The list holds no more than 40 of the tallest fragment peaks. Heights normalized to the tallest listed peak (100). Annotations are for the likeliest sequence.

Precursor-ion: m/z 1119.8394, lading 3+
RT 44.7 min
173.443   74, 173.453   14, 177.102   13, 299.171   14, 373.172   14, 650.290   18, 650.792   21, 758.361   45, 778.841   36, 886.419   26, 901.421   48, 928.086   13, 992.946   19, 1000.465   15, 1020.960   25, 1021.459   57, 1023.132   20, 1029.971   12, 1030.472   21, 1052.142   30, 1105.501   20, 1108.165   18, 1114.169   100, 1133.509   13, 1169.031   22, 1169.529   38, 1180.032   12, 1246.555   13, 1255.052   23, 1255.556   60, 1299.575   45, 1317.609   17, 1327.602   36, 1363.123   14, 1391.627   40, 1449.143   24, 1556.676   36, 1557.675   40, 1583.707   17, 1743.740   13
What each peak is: nothing assigned
Best match: not identified

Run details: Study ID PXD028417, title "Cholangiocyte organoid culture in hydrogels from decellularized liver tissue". The sample was taken from Homo sapiens. Sample details: run type: medium control; material: liver extracellular matrix hydrogel without cells; medium: human liver extracellular matrix hydrogel. Protease used: trypsin. For these measurements the instrument was Orbitrap Fusion and fragmentation was done by HCD.